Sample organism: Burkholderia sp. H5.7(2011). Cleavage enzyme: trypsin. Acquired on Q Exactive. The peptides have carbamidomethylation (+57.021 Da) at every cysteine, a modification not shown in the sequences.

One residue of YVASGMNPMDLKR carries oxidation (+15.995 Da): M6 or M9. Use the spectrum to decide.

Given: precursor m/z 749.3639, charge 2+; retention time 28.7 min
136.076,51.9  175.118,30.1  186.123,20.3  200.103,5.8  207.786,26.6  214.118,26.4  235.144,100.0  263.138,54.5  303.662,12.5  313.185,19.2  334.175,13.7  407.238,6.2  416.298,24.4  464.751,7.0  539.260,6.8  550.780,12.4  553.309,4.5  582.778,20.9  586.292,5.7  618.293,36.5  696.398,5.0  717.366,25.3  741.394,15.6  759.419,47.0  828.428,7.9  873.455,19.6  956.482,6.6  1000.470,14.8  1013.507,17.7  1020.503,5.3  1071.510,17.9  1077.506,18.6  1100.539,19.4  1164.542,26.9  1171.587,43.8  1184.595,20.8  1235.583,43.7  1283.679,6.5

What is seen for y6 at 759.419 and y7 at 873.455 fits M6 and does not fit M9. Answer: M6 (YVASGM[+15.9949]NPMDLKR).

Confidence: near certain
Ions assigned: 175.118 is y1, 416.298 is y3, 759.419 is y6, 873.455 is y7, 1020.503 is y8, 1077.506 is y9, 539.260 is y9(2+), 1164.542 is y10, 582.778 is y10(2+), 1235.583 is y11, 618.293 is y11(2+), 263.138 is b2, 334.175 is b3, 741.394 is y6-H2O, 550.780 is y10-CH4SO(2+), 1171.587 is y11-CH4SO, 235.144 is a2, 717.366 is precursor-CH4SO(2+), 136.076 is imm. Y